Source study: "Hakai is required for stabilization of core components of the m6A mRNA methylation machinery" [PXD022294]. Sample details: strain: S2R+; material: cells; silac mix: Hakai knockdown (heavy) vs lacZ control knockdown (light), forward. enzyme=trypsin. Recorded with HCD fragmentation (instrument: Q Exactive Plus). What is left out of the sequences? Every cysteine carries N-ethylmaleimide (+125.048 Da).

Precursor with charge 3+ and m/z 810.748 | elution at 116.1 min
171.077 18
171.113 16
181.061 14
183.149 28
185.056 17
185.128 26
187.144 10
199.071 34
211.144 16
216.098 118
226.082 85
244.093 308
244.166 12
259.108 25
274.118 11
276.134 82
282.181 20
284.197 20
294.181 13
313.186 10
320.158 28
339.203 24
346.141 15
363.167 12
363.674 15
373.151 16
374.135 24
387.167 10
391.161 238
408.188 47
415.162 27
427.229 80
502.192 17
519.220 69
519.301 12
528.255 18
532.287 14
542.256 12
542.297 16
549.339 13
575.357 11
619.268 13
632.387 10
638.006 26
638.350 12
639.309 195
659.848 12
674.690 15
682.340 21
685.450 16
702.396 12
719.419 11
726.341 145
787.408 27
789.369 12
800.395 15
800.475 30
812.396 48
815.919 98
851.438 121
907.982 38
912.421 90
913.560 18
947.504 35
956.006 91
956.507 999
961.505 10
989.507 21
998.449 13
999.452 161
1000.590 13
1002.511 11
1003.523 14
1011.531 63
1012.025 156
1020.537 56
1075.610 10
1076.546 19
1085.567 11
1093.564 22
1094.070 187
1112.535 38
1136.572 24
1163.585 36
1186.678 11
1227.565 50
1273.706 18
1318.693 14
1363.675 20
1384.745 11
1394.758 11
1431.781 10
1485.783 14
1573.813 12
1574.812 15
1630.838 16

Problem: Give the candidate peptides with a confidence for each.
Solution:
* NEFQPIAGPIK[Label:13C(6)15N(2)]DISWSPDNQR[Label:13C(6)15N(4)] (high, 99%)

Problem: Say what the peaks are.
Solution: 185.128 -> y1, 313.186 -> y2, 427.229 -> y3, 542.256 -> y4, 639.309 -> y5, 320.158 -> y5^2+, 726.341 -> y6, 363.674 -> y6^2+, 912.421 -> y7, 999.452 -> y8, 1112.535 -> y9, 1227.565 -> y10, 1363.675 -> y11, 682.340 -> y11^2+, 1573.813 -> y13, 787.408 -> y13^2+, 1630.838 -> y14, 815.919 -> y14^2+, 851.438 -> y15^2+, 907.982 -> y16^2+, 956.507 -> y17^2+, 1020.537 -> y18^2+, 1094.070 -> y19^2+, 244.093 -> b2, 391.161 -> b3, 519.220 -> b4, 800.395 -> b7, 1318.693 -> b12, 659.848 -> b12^2+, 1431.781 -> b13, 1002.511 -> b18^2+, 947.504 -> y17-H2O^2+, 1011.531 -> y18-H2O^2+, 1012.025 -> y18-NH3^2+, 1085.567 -> y19-NH3^2+, 226.082 -> b2-H2O, 373.151 -> b3-H2O, 374.135 -> b3-NH3, 502.192 -> b4-NH3, 216.098 -> a2, 363.167 -> a3, 183.149 -> PI-CO internal, 211.144 -> PI internal, 274.118 -> SW internal, 276.134 -> FQ internal, 282.181 -> PIA internal, 339.203 -> QPI internal, 549.339 -> PIAGPI internal, 1574.812 -> y13 13C